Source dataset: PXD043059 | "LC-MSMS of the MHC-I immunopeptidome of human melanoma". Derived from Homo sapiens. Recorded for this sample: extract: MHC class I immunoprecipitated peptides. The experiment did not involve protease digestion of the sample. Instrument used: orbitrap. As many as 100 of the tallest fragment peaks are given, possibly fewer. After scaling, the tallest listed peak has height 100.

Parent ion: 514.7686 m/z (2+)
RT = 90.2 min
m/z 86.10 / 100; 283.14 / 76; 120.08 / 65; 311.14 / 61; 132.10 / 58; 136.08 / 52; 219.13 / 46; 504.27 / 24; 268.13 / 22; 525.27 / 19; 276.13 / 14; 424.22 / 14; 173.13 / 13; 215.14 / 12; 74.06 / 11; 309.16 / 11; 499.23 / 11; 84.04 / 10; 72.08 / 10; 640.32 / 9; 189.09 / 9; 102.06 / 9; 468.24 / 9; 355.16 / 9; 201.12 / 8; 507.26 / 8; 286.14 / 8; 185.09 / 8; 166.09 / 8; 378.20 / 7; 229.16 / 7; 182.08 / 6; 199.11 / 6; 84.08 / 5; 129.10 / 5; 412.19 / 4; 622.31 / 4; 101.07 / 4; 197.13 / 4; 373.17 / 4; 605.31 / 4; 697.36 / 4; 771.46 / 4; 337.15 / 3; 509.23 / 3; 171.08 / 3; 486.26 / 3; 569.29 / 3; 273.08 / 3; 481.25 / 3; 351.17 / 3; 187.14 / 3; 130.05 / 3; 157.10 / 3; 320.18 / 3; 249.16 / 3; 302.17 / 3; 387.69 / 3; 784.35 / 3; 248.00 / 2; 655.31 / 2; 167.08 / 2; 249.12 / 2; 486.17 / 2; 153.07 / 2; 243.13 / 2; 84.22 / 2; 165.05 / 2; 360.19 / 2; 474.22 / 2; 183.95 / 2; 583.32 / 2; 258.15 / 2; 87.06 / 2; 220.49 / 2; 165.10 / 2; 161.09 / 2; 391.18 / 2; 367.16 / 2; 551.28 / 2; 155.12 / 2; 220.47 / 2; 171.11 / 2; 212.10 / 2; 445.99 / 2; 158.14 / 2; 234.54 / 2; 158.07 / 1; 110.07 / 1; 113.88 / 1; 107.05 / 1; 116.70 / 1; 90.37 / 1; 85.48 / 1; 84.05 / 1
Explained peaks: [(132.10, "y1 +L"), (219.13, "y2 +S"), (320.18, "y3 +T"), (504.27, "y5 +PS"), (605.31, "y6 +T"), (311.14, "b2 +FY"), (424.22, "b3 +I"), (525.27, "b4 +T"), (622.31, "b5 +P"), (201.12, "y2-H2O"), (302.17, "y3-H2O"), (486.26, "y5-H2O"), (507.26, "b4-H2O"), (283.14, "a2"), (157.10, "PS-CO internal"), (161.09, "ST-CO internal"), (167.08, "PS-H2O internal"), (171.08, "ST-H2O internal"), (171.11, "TP-CO internal"), (185.09, "PS internal"), (187.14, "IT-CO internal"), (189.09, "ST internal"), (197.13, "IT-H2O internal"), (199.11, "TP internal"), (215.14, "IT internal"), (268.13, "TPS-H2O internal"), (286.14, "TPS internal"), (360.19, "YIT-H2O internal"), (373.17, "PSTS internal"), (378.20, "YIT internal"), (74.06, "Imm-T"), (86.10, "Imm-L/I"), (120.08, "Imm-F"), (136.08, "Imm-Y")]
Peptide candidates:
1. FYITPSTSL, probability 99%
Share of listed intensity explained: 73%
Protein: YLP motif-containing protein 1 (YLPM1, P49750)
Species: Homo sapiens
Precursor neutral mass: 1027.523 Da
Order taken from the database: F1-Y2